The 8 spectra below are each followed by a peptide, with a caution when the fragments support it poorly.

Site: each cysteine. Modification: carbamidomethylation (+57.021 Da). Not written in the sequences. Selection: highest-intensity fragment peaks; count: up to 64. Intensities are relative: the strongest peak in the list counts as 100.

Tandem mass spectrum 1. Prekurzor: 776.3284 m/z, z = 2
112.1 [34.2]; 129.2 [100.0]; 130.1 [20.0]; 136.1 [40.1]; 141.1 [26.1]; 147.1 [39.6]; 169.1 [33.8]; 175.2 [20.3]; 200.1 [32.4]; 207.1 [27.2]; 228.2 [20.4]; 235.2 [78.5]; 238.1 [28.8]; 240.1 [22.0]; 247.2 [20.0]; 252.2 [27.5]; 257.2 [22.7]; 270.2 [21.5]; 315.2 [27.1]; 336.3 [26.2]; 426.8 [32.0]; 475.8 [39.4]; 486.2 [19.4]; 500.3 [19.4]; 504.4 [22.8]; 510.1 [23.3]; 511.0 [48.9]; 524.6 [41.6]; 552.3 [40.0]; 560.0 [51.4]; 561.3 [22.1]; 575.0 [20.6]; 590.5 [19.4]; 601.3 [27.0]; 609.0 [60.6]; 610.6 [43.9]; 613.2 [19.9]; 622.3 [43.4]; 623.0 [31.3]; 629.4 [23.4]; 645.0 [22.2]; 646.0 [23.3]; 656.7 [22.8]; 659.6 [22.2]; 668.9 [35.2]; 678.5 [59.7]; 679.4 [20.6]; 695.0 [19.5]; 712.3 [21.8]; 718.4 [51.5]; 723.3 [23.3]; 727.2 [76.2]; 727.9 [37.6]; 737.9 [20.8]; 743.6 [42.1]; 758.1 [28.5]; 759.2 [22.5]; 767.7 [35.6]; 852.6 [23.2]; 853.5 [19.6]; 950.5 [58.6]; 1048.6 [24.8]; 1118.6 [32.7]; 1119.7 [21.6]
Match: YATPAPSAKS[+79.9663]S[+79.9663]PSK [45%]; YATPAPSAKS[+79.9663]SPS[+79.9663]K [25%]; YATPAPSAKSS[+79.9663]PS[+79.9663]K [25%]
The fragments leave the site open.
Observed mass: 1550.642 Da
Annotation, taking the likeliest candidate:
112.1 [34.2] <?>; 129.2 [100.0] <y1-H2O>; 130.1 [20.0] <?>; 136.1 [40.1] <?>; 141.1 [26.1] <?>; 147.1 [39.6] <y1>; 169.1 [33.8] <?>; 175.2 [20.3] <?>; 200.1 [32.4] <?>; 207.1 [27.2] <a2>; 228.2 [20.4] <?>; 235.2 [78.5] <b2>; 238.1 [28.8] <?>; 240.1 [22.0] <?>; 247.2 [20.0] <?>; 252.2 [27.5] <?>; 257.2 [22.7] <?>; 270.2 [21.5] <?>; 315.2 [27.1] <?>; 336.3 [26.2] <b3>; 426.8 [32.0] <?>; 475.8 [39.4] <?>; 486.2 [19.4] <b5-H2O>; 500.3 [19.4] <?>; 504.4 [22.8] <b5>; 510.1 [23.3] <?>; 511.0 [48.9] <?>; 524.6 [41.6] <y9^2+>; 552.3 [40.0] <?>; 560.0 [51.4] <y11-H3PO4^2+ or y10^2+>; 561.3 [22.1] <?>; 575.0 [20.6] <?>; 590.5 [19.4] <?>; 601.3 [27.0] <b6>; 609.0 [60.6] <y11^2+>; 610.6 [43.9] <y12-H3PO4^2+ or b12-H3PO4^2+>; 613.2 [19.9] <?>; 622.3 [43.4] <?>; 623.0 [31.3] <?>; 629.4 [23.4] <?>; 645.0 [22.2] <?>; 646.0 [23.3] <y13-H3PO4^2+>; 656.7 [22.8] <?>; 659.6 [22.2] <y12^2+ or b12^2+>; 668.9 [35.2] <?>; 678.5 [59.7] <?>; 679.4 [20.6] <?>; 695.0 [19.5] <?>; 712.3 [21.8] <?>; 718.4 [51.5] <?>; 723.3 [23.3] <?>; 727.2 [76.2] <prec-H3PO4^2+>; 727.9 [37.6] <?>; 737.9 [20.8] <?>; 743.6 [42.1] <?>; 758.1 [28.5] <?>; 759.2 [22.5] <?>; 767.7 [35.6] <prec-H2O^2+>; 852.6 [23.2] <?>; 853.5 [19.6] <?>; 950.5 [58.6] <y9-H3PO4>; 1048.6 [24.8] <y9>; 1118.6 [32.7] <y11-H3PO4>; 1119.7 [21.6] <y11-H3PO4 isotope>

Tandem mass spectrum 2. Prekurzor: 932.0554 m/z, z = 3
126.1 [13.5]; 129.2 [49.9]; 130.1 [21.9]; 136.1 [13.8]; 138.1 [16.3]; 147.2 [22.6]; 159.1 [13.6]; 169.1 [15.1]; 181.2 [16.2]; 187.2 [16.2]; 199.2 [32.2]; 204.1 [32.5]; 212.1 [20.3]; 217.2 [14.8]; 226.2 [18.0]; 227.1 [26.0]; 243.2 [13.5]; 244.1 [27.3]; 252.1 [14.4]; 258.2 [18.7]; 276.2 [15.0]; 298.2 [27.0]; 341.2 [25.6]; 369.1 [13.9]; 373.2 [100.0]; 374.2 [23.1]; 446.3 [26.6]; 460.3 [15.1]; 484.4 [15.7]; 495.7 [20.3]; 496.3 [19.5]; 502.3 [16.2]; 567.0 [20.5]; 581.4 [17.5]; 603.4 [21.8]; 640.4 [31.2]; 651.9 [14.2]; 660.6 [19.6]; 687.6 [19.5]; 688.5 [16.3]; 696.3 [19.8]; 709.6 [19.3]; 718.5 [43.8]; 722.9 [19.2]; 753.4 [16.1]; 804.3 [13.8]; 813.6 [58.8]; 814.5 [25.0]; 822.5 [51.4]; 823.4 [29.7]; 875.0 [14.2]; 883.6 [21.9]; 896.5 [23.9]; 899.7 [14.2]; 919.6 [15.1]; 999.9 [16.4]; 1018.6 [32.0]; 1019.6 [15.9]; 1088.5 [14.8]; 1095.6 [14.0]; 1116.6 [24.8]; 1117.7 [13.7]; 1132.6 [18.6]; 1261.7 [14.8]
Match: VTNHEDGS[+79.9663]PVNEPNETT[+79.9663]PLTEPEK [90%]; VTNHEDGS[+79.9663]PVNEPNET[+79.9663]TPLTEPEK [5%]
The fragments leave the site open.
Monoisotopic mass: 2793.1419 Da
Observed mass: 2793.144 Da
Annotation, taking the likeliest candidate:
126.1 [13.5] <?>; 129.2 [49.9] <y1-H2O>; 130.1 [21.9] <?>; 136.1 [13.8] <?>; 138.1 [16.3] <?>; 147.2 [22.6] <y1>; 159.1 [13.6] <?>; 169.1 [15.1] <?>; 181.2 [16.2] <?>; 187.2 [16.2] <y3^2+>; 199.2 [32.2] <?>; 204.1 [32.5] <?>; 212.1 [20.3] <?>; 217.2 [14.8] <?>; 226.2 [18.0] <?>; 227.1 [26.0] <?>; 243.2 [13.5] <?>; 244.1 [27.3] <?>; 252.1 [14.4] <?>; 258.2 [18.7] <y2-H2O>; 276.2 [15.0] <y2>; 298.2 [27.0] <b3-NH3>; 341.2 [25.6] <?>; 369.1 [13.9] <?>; 373.2 [100.0] <y3>; 374.2 [23.1] <y3 isotope>; 446.3 [26.6] <?>; 460.3 [15.1] <b9-H3PO4^2+>; 484.4 [15.7] <y4-H2O>; 495.7 [20.3] <?>; 496.3 [19.5] <?>; 502.3 [16.2] <y4>; 567.0 [20.5] <b11-H3PO4^2+>; 581.4 [17.5] <b5>; 603.4 [21.8] <y5>; 640.4 [31.2] <?>; 651.9 [14.2] <?>; 660.6 [19.6] <?>; 687.6 [19.5] <?>; 688.5 [16.3] <?>; 696.3 [19.8] <b6>; 709.6 [19.3] <?>; 718.5 [43.8] <y12^2+>; 722.9 [19.2] <?>; 753.4 [16.1] <b7>; 804.3 [13.8] <?>; 813.6 [58.8] <y7>; 814.5 [25.0] <y7 isotope>; 822.5 [51.4] <b8-H3PO4>; 823.4 [29.7] <b8-H3PO4 isotope>; 875.0 [14.2] <?>; 883.6 [21.9] <?>; 896.5 [23.9] <y8-H3PO4>; 899.7 [14.2] <prec-H3PO4^3+>; 919.6 [15.1] <b9-H3PO4>; 999.9 [16.4] <?>; 1018.6 [32.0] <b10-H3PO4>; 1019.6 [15.9] <b10-H3PO4 isotope>; 1088.5 [14.8] <?>; 1095.6 [14.0] <y9>; 1116.6 [24.8] <b10>; 1117.7 [13.7] <b10 isotope>; 1132.6 [18.6] <b11-H3PO4>; 1261.7 [14.8] <b12-H3PO4>

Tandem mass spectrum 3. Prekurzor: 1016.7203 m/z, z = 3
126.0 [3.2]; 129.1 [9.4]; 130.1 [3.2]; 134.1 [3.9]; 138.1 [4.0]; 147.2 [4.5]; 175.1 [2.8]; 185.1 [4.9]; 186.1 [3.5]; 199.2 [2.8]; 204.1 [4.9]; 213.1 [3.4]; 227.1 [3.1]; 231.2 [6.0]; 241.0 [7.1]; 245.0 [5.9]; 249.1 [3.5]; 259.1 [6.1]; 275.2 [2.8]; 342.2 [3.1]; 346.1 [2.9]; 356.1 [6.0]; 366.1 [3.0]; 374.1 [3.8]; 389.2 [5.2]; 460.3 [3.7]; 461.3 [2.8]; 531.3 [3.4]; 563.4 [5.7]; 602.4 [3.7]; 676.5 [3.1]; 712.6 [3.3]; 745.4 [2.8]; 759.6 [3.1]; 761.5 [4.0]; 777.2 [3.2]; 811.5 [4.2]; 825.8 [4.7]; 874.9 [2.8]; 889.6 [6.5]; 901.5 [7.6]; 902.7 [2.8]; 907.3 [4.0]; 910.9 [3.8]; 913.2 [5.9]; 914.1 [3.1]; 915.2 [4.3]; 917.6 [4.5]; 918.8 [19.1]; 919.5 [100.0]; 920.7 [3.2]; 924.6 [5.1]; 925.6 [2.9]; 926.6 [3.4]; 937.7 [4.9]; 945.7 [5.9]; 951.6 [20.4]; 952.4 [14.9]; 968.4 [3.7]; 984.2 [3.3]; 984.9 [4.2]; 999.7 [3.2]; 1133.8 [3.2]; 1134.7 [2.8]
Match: LVEDERS[+79.9663]DREET[+79.9663]ESS[+79.9663]EGEEAAAGGGAK [50%]; LVEDERS[+79.9663]DREET[+79.9663]ES[+79.9663]SEGEEAAAGGGAK [45%]
The fragments leave the site open.
Observed mass: 3047.139 Da
Annotation, taking the likeliest candidate:
126.0 [3.2] <?>; 129.1 [9.4] <y1-H2O>; 130.1 [3.2] <?>; 134.1 [3.9] <?>; 138.1 [4.0] <?>; 147.2 [4.5] <y1>; 175.1 [2.8] <?>; 185.1 [4.9] <a2>; 186.1 [3.5] <?>; 199.2 [2.8] <?>; 204.1 [4.9] <?>; 213.1 [3.4] <b2>; 227.1 [3.1] <?>; 231.2 [6.0] <?>; 241.0 [7.1] <?>; 245.0 [5.9] <?>; 249.1 [3.5] <?>; 259.1 [6.1] <?>; 275.2 [2.8] <y3>; 342.2 [3.1] <b3>; 346.1 [2.9] <?>; 356.1 [6.0] <?>; 366.1 [3.0] <?>; 374.1 [3.8] <?>; 389.2 [5.2] <y5>; 460.3 [3.7] <y6>; 461.3 [2.8] <?>; 531.3 [3.4] <y7>; 563.4 [5.7] <?>; 602.4 [3.7] <y8>; 676.5 [3.1] <?>; 712.6 [3.3] <?>; 745.4 [2.8] <?>; 759.6 [3.1] <?>; 761.5 [4.0] <b12-H3PO4^2+>; 777.2 [3.2] <?>; 811.5 [4.2] <b7-H3PO4>; 825.8 [4.7] <b13-H3PO4^2+>; 874.9 [2.8] <b13^2+>; 889.6 [6.5] <?>; 901.5 [7.6] <?>; 902.7 [2.8] <?>; 907.3 [4.0] <?>; 910.9 [3.8] <?>; 913.2 [5.9] <?>; 914.1 [3.1] <?>; 915.2 [4.3] <?>; 917.6 [4.5] <?>; 918.8 [19.1] <b14^2+>; 919.5 [100.0] <b24-H2O^3+>; 920.7 [3.2] <?>; 924.6 [5.1] <?>; 925.6 [2.9] <?>; 926.6 [3.4] <?>; 937.7 [4.9] <?>; 945.7 [5.9] <?>; 951.6 [20.4] <?>; 952.4 [14.9] <?>; 968.4 [3.7] <?>; 984.2 [3.3] <?>; 984.9 [4.2] <?>; 999.7 [3.2] <?>; 1133.8 [3.2] <?>; 1134.7 [2.8] <?>

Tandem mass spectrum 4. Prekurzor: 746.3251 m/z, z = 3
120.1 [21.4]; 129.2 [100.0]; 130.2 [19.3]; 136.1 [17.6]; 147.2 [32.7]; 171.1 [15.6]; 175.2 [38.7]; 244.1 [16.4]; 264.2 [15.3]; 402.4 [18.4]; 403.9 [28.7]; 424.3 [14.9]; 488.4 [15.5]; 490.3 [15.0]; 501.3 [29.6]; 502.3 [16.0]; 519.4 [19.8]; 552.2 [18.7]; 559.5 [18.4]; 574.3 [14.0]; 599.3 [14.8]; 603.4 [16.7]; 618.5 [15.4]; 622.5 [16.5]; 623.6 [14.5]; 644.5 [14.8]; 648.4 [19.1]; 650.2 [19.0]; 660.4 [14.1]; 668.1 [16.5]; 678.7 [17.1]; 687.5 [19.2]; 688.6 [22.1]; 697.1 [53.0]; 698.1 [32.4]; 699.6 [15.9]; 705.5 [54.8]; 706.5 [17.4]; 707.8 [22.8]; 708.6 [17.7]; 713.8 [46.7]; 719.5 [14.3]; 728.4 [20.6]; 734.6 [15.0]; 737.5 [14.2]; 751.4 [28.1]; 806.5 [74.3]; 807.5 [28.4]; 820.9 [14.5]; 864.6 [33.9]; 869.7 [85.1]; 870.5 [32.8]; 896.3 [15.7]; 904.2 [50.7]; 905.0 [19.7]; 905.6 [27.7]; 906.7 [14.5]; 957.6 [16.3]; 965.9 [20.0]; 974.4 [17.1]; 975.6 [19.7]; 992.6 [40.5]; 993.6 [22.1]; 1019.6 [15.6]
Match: GFKS[+79.9663]PPCEDFSVTGESEKR [99%]
Monoisotopic mass: 2235.9508 Da
Observed mass: 2235.953 Da
Annotation:
120.1 [21.4] <F immonium>; 129.2 [100.0] <?>; 130.2 [19.3] <?>; 136.1 [17.6] <?>; 147.2 [32.7] <?>; 171.1 [15.6] <?>; 175.2 [38.7] <y1>; 244.1 [16.4] <?>; 264.2 [15.3] <?>; 402.4 [18.4] <b4-H3PO4>; 403.9 [28.7] <y7^2+>; 424.3 [14.9] <?>; 488.4 [15.5] <?>; 490.3 [15.0] <?>; 501.3 [29.6] <?>; 502.3 [16.0] <?>; 519.4 [19.8] <y4>; 552.2 [18.7] <?>; 559.5 [18.4] <?>; 574.3 [14.0] <?>; 599.3 [14.8] <?>; 603.4 [16.7] <?>; 618.5 [15.4] <?>; 622.5 [16.5] <?>; 623.6 [14.5] <?>; 644.5 [14.8] <?>; 648.4 [19.1] <y5>; 650.2 [19.0] <?>; 660.4 [14.1] <?>; 668.1 [16.5] <?>; 678.7 [17.1] <?>; 687.5 [19.2] <?>; 688.6 [22.1] <?>; 697.1 [53.0] <?>; 698.1 [32.4] <?>; 699.6 [15.9] <?>; 705.5 [54.8] <y6>; 706.5 [17.4] <y6 isotope>; 707.8 [22.8] <?>; 708.6 [17.7] <?>; 713.8 [46.7] <prec-H3PO4^3+>; 719.5 [14.3] <?>; 728.4 [20.6] <?>; 734.6 [15.0] <?>; 737.5 [14.2] <?>; 751.4 [28.1] <?>; 806.5 [74.3] <y7>; 807.5 [28.4] <y7 isotope>; 820.9 [14.5] <y14^2+>; 864.6 [33.9] <?>; 869.7 [85.1] <y15^2+>; 870.5 [32.8] <?>; 896.3 [15.7] <?>; 904.2 [50.7] <?>; 905.0 [19.7] <?>; 905.6 [27.7] <y8>; 906.7 [14.5] <y8 isotope>; 957.6 [16.3] <?>; 965.9 [20.0] <?>; 974.4 [17.1] <?>; 975.6 [19.7] <y9-NH3>; 992.6 [40.5] <y9>; 993.6 [22.1] <y9 isotope>; 1019.6 [15.6] <?>

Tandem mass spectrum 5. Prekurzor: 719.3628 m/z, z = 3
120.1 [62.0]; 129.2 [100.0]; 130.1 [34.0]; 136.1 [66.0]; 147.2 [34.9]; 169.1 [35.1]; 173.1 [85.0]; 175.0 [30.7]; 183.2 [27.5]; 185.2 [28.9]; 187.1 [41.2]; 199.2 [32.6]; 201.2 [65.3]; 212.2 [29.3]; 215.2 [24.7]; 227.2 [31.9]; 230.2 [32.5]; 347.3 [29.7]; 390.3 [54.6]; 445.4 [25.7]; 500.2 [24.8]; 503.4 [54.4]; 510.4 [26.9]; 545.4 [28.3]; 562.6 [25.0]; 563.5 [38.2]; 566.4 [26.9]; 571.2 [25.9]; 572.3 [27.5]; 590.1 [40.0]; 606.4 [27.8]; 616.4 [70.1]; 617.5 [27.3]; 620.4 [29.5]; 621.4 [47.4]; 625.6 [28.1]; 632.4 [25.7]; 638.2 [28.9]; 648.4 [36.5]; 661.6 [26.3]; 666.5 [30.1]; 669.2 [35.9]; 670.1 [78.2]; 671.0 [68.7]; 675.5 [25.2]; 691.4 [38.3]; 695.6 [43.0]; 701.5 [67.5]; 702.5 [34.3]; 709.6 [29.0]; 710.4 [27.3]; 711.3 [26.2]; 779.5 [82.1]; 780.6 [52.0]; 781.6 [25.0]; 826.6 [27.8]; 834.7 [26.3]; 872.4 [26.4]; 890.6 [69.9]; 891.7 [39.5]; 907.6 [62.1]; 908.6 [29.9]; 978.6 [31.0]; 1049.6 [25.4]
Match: VTITGS[+79.9663]PAATQAAQYLISQR [60%]; VTIT[+79.9663]GSPAATQAAQYLISQR [25%]; VTITGSPAAT[+79.9663]QAAQYLISQR [10%]
The fragments leave the site open.
Observed mass: 2155.067 Da
Annotation, taking the likeliest candidate:
120.1 [62.0] <?>; 129.2 [100.0] <?>; 130.1 [34.0] <?>; 136.1 [66.0] <Y immonium>; 147.2 [34.9] <?>; 169.1 [35.1] <?>; 173.1 [85.0] <a2>; 175.0 [30.7] <y1>; 183.2 [27.5] <b2-H2O>; 185.2 [28.9] <?>; 187.1 [41.2] <?>; 199.2 [32.6] <?>; 201.2 [65.3] <b2>; 212.2 [29.3] <?>; 215.2 [24.7] <?>; 227.2 [31.9] <?>; 230.2 [32.5] <?>; 347.3 [29.7] <?>; 390.3 [54.6] <y3>; 445.4 [25.7] <?>; 500.2 [24.8] <?>; 503.4 [54.4] <y4>; 510.4 [26.9] <?>; 545.4 [28.3] <b11-H2O^2+>; 562.6 [25.0] <?>; 563.5 [38.2] <?>; 566.4 [26.9] <?>; 571.2 [25.9] <?>; 572.3 [27.5] <?>; 590.1 [40.0] <b12^2+>; 606.4 [27.8] <?>; 616.4 [70.1] <y5>; 617.5 [27.3] <y5 isotope>; 620.4 [29.5] <?>; 621.4 [47.4] <b6-H2O>; 625.6 [28.1] <b13^2+>; 632.4 [25.7] <?>; 638.2 [28.9] <?>; 648.4 [36.5] <?>; 661.6 [26.3] <?>; 666.5 [30.1] <?>; 669.2 [35.9] <?>; 670.1 [78.2] <?>; 671.0 [68.7] <?>; 675.5 [25.2] <y12^2+>; 691.4 [38.3] <?>; 695.6 [43.0] <?>; 701.5 [67.5] <?>; 702.5 [34.3] <?>; 709.6 [29.0] <?>; 710.4 [27.3] <?>; 711.3 [26.2] <?>; 779.5 [82.1] <y6>; 780.6 [52.0] <y6 isotope>; 781.6 [25.0] <?>; 826.6 [27.8] <?>; 834.7 [26.3] <?>; 872.4 [26.4] <?>; 890.6 [69.9] <?>; 891.7 [39.5] <?>; 907.6 [62.1] <y7>; 908.6 [29.9] <y7 isotope>; 978.6 [31.0] <y8>; 1049.6 [25.4] <y9>

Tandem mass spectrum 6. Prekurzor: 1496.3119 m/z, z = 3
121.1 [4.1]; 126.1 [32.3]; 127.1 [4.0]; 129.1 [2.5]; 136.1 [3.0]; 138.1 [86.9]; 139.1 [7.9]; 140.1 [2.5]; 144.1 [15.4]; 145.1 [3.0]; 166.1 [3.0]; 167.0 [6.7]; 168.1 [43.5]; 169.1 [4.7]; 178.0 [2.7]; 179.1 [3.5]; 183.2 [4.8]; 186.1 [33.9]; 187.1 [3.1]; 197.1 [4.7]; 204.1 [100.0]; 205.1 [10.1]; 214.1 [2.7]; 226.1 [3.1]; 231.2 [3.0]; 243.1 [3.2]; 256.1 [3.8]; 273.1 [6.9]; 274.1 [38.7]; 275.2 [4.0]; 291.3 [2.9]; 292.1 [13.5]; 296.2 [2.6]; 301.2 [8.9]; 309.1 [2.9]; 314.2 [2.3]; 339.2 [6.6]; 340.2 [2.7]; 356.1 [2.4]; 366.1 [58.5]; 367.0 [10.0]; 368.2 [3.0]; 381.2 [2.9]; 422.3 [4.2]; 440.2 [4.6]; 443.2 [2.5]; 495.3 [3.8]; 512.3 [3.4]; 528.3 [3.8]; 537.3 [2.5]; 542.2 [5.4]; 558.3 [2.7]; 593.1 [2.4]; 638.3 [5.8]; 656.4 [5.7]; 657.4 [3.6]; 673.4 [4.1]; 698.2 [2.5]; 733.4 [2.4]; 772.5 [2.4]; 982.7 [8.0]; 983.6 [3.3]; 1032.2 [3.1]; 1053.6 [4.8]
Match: unknown
Observed mass: 4485.914 Da

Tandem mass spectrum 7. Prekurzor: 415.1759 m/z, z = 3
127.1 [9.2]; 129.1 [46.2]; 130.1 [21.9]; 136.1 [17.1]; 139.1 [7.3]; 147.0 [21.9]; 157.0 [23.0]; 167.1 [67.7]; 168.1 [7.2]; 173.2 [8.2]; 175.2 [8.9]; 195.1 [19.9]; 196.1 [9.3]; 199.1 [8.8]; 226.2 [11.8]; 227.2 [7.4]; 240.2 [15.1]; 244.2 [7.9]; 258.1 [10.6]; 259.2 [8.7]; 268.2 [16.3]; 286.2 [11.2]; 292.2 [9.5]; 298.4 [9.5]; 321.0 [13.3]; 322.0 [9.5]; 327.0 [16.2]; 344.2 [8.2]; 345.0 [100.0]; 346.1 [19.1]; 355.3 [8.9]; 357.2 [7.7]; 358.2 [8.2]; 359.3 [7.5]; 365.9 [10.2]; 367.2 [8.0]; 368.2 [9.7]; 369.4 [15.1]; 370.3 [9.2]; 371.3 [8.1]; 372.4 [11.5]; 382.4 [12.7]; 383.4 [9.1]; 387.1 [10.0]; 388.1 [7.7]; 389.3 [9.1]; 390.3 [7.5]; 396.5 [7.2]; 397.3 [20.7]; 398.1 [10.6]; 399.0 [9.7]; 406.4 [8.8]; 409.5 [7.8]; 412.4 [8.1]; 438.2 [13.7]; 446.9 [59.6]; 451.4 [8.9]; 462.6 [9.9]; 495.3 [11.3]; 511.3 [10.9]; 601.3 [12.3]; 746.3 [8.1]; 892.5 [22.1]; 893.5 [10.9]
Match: SS[+79.9663]PPGHYYQK [75%]; S[+79.9663]SPPGHYYQK [20%]
The fragments leave the site open.
Observed mass: 1242.506 Da
Annotation, taking the likeliest candidate:
127.1 [9.2] <?>; 129.1 [46.2] <y1-H2O>; 130.1 [21.9] <?>; 136.1 [17.1] <Y immonium>; 139.1 [7.3] <?>; 147.0 [21.9] <y1>; 157.0 [23.0] <?>; 167.1 [67.7] <?>; 168.1 [7.2] <?>; 173.2 [8.2] <?>; 175.2 [8.9] <?>; 195.1 [19.9] <?>; 196.1 [9.3] <?>; 199.1 [8.8] <?>; 226.2 [11.8] <?>; 227.2 [7.4] <?>; 240.2 [15.1] <?>; 244.2 [7.9] <?>; 258.1 [10.6] <y2-NH3>; 259.2 [8.7] <?>; 268.2 [16.3] <?>; 286.2 [11.2] <?>; 292.2 [9.5] <?>; 298.4 [9.5] <y7^3+>; 321.0 [13.3] <?>; 322.0 [9.5] <?>; 327.0 [16.2] <?>; 344.2 [8.2] <?>; 345.0 [100.0] <?>; 346.1 [19.1] <?>; 355.3 [8.9] <?>; 357.2 [7.7] <?>; 358.2 [8.2] <?>; 359.3 [7.5] <?>; 365.9 [10.2] <?>; 367.2 [8.0] <?>; 368.2 [9.7] <?>; 369.4 [15.1] <?>; 370.3 [9.2] <?>; 371.3 [8.1] <?>; 372.4 [11.5] <?>; 382.4 [12.7] <?>; 383.4 [9.1] <?>; 387.1 [10.0] <?>; 388.1 [7.7] <?>; 389.3 [9.1] <?>; 390.3 [7.5] <?>; 396.5 [7.2] <?>; 397.3 [20.7] <?>; 398.1 [10.6] <?>; 399.0 [9.7] <?>; 406.4 [8.8] <?>; 409.5 [7.8] <prec-H2O^3+>; 412.4 [8.1] <?>; 438.2 [13.7] <y3>; 446.9 [59.6] <y7^2+>; 451.4 [8.9] <?>; 462.6 [9.9] <?>; 495.3 [11.3] <y8^2+>; 511.3 [10.9] <?>; 601.3 [12.3] <y4>; 746.3 [8.1] <?>; 892.5 [22.1] <y7>; 893.5 [10.9] <y7 isotope>

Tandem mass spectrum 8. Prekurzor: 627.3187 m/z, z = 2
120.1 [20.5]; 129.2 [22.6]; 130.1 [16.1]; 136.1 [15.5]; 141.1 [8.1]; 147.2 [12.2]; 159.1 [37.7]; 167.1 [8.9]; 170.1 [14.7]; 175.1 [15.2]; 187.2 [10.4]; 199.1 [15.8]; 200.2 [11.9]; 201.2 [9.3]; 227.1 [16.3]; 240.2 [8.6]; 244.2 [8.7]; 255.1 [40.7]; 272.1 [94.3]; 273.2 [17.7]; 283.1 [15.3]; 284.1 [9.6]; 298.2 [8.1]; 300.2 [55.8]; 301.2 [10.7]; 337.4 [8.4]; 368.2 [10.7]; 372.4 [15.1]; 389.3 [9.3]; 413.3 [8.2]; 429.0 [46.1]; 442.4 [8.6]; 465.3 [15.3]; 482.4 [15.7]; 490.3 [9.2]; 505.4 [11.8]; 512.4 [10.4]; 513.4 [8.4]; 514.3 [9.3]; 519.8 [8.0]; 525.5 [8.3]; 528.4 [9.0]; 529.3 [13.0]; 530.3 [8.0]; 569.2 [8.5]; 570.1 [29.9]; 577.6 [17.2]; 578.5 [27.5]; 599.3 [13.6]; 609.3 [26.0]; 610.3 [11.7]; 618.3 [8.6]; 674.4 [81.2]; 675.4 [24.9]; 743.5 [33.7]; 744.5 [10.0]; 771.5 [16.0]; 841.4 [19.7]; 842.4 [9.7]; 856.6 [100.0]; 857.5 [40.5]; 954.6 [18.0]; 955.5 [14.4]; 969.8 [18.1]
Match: WLLS[+79.9663]PSTTLR [99%]
Monoisotopic mass: 1252.6217 Da
Observed mass: 1252.623 Da
Annotation:
120.1 [20.5] <?>; 129.2 [22.6] <?>; 130.1 [16.1] <?>; 136.1 [15.5] <?>; 141.1 [8.1] <?>; 147.2 [12.2] <?>; 159.1 [37.7] <?>; 167.1 [8.9] <?>; 170.1 [14.7] <?>; 175.1 [15.2] <y1>; 187.2 [10.4] <?>; 199.1 [15.8] <?>; 200.2 [11.9] <?>; 201.2 [9.3] <?>; 227.1 [16.3] <?>; 240.2 [8.6] <?>; 244.2 [8.7] <?>; 255.1 [40.7] <?>; 272.1 [94.3] <a2>; 273.2 [17.7] <?>; 283.1 [15.3] <?>; 284.1 [9.6] <?>; 298.2 [8.1] <?>; 300.2 [55.8] <b2>; 301.2 [10.7] <?>; 337.4 [8.4] <?>; 368.2 [10.7] <?>; 372.4 [15.1] <y7-H3PO4^2+ or y3-NH3>; 389.3 [9.3] <y3>; 413.3 [8.2] <b3>; 429.0 [46.1] <y8-H3PO4^2+>; 442.4 [8.6] <?>; 465.3 [15.3] <?>; 482.4 [15.7] <b4-H3PO4>; 490.3 [9.2] <y4>; 505.4 [11.8] <?>; 512.4 [10.4] <?>; 513.4 [8.4] <?>; 514.3 [9.3] <?>; 519.8 [8.0] <?>; 525.5 [8.3] <?>; 528.4 [9.0] <?>; 529.3 [13.0] <?>; 530.3 [8.0] <?>; 569.2 [8.5] <?>; 570.1 [29.9] <?>; 577.6 [17.2] <?>; 578.5 [27.5] <prec-H3PO4^2+>; 599.3 [13.6] <?>; 609.3 [26.0] <?>; 610.3 [11.7] <?>; 618.3 [8.6] <prec-H2O^2+>; 674.4 [81.2] <y6>; 675.4 [24.9] <y6 isotope>; 743.5 [33.7] <y7-H3PO4>; 744.5 [10.0] <y7-H3PO4 isotope>; 771.5 [16.0] <?>; 841.4 [19.7] <y7>; 842.4 [9.7] <y7 isotope>; 856.6 [100.0] <y8-H3PO4>; 857.5 [40.5] <y8-H3PO4 isotope>; 954.6 [18.0] <y8>; 955.5 [14.4] <?>; 969.8 [18.1] <?>

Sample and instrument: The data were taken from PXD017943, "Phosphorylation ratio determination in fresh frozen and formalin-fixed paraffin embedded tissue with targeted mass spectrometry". The sample material stems from Homo sapiens. The instrument in this experiment was Orbitrap Fusion Lumos. Fragment masses are of low resolution, good to about 0.5 m/z.